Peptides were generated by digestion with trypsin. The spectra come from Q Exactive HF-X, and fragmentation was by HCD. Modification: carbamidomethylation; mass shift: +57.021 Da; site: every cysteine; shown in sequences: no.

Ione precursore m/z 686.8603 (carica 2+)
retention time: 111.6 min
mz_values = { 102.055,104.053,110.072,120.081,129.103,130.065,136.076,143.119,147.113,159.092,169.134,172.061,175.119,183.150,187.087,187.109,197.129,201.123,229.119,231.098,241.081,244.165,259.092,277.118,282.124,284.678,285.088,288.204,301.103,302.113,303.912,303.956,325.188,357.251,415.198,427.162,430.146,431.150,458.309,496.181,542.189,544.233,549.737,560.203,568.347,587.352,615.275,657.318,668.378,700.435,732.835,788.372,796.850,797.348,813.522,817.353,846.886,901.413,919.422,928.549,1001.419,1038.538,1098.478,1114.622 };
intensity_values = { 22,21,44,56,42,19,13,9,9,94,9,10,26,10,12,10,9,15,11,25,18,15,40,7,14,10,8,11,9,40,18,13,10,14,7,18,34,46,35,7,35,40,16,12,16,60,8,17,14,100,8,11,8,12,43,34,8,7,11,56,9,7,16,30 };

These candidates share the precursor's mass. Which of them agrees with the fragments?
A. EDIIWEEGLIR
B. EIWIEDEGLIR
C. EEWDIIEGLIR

C, EEWDIIEGLIR.

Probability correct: 99%
Peak identities: 102.055 [a1], 159.092 [Imm-W], 175.119 [y1], 201.123 [internal DI-CO], 229.119 [internal DI], 231.098 [a2], 241.081 [b2-H2O], 259.092 [b2], 288.204 [y2], 302.113 [internal WD], 415.198 [internal WDI], 427.162 [b3-H2O], 458.309 [y4], 542.189 [b4-H2O], 560.203 [b4], 587.352 [y5], 700.435 [y6], 813.522 [y7], 928.549 [y8], 1114.622 [y9]